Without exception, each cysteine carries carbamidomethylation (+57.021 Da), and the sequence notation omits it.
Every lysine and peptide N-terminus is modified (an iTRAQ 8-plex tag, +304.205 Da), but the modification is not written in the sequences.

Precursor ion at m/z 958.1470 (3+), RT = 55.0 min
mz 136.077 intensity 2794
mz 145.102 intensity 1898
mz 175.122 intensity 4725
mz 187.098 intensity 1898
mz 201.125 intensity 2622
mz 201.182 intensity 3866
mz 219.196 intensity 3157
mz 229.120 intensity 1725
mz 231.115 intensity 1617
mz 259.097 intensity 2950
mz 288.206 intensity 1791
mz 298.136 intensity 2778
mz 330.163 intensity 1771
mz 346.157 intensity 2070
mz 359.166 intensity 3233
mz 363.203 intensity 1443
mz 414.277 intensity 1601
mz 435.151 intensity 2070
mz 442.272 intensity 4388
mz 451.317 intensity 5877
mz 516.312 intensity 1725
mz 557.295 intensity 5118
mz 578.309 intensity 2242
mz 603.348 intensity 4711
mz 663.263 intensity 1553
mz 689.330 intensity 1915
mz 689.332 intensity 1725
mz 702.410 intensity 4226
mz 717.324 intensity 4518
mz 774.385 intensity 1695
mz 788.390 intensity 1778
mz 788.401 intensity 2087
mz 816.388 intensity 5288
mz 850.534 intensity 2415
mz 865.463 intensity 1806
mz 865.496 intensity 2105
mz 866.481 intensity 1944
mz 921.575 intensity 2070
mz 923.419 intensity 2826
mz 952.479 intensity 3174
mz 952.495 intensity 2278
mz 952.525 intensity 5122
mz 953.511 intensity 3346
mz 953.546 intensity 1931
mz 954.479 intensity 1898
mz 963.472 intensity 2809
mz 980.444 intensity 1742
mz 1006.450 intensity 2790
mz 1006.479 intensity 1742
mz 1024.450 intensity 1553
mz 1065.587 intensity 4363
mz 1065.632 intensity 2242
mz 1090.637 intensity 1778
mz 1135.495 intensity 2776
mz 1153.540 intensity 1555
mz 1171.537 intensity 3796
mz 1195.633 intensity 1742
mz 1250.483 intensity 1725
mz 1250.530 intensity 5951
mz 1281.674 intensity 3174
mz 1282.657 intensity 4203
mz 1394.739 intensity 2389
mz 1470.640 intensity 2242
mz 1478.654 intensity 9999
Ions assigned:
m/z 175.122: y1
m/z 288.206: y2
m/z 516.312: y4
m/z 603.348: y5
m/z 702.410: y6
m/z 865.463: y7
m/z 952.495: y8
m/z 1065.587: y9
m/z 1281.674: y11
m/z 1394.739: y12
m/z 442.272: b1
m/z 557.295: b2
m/z 717.324: b3
m/z 359.166: b3 2+
m/z 816.388: b4
m/z 963.472: b5
m/z 1135.495: b7
m/z 1250.530: b8
m/z 1478.654: b10
m/z 414.277: a1
m/z 689.332: a3
m/z 788.401: a4
m/z 952.479: parent-NH3 3+
m/z 330.163: internal-LSE
m/z 435.151: internal-FGDD
m/z 136.077: Y immonium
Ranked matches: {"HDCVFGDDLDLSEISYVSEVLR": 0.99}
PTMs: only the fixed ones
Molecular formula: C118[13C]7H194N31[15N]O43S
Calculated monoisotopic mass: 2871.3903 Da
Precursor error: +10.0 ppm
Intensity explained: 50%
Bond coverage: 17 of 21
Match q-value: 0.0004
From protein: Alpha-galactosidase (Ahy_B10g101837, A0A444X0K5)
Neutral mass: 2871.419 Da
Order not fixed by the main ion series: G6-D7, L9-D10, S12-E13, E19-V20

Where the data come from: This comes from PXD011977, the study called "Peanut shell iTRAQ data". In terms of species, the sample is from Arachis hypogaea. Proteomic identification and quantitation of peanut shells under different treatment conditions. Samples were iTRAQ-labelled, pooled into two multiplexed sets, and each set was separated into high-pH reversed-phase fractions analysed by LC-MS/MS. Recorded for this sample: run type: fraction series; material: shell; extract: high-pH reversed-phase peptide fraction; itraq channels: mixed treatment conditions. Digest: trypsin. Measurements were performed with TripleTOF 5600 as the instrument.